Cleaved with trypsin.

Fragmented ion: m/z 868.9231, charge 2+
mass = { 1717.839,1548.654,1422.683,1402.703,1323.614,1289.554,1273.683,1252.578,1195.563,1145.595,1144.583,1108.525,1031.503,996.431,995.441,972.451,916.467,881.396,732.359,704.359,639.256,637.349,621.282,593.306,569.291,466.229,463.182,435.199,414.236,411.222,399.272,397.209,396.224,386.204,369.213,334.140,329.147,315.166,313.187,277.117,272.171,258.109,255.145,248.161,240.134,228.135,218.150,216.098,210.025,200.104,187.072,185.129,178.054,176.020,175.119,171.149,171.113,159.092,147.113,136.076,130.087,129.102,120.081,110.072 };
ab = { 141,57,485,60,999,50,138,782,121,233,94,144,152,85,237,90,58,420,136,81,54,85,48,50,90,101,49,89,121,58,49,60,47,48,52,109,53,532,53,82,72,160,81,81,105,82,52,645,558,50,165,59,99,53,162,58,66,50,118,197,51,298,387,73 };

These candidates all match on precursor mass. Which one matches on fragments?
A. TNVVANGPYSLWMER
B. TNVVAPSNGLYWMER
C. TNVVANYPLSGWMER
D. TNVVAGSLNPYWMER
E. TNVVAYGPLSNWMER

TNVVAGSLNPYWMER, candidate D. Looking at matched b and y ions, we get 10 for A, 9 for B, 9 for C, 13 for D and 9 for E.

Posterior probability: 99%
Peaks accounted for:
mz,ion
136.076,immonium Y
159.092,immonium W
171.113,int VA
175.119,y1
216.098,b2
228.135,int LN
313.187,int NVV
315.166,b3
396.224,b4-H2O
397.209,b4-NH3
414.236,b4
435.199,y3
621.282,y4
881.396,y6
995.441,y7
1108.525,y8
1195.563,y9
1252.578,y10
1323.614,y11
1422.683,y12
Likely interfering peptide: DAFEKLDAIYGTYTK/2 at m/z 867.93, with y1 147.113, b2 187.072, y2 248.161, b3 334.140, y3 411.222, b4 463.182, y5 569.291, b6 704.359, y6 732.359, y9 1031.503, y10 1144.583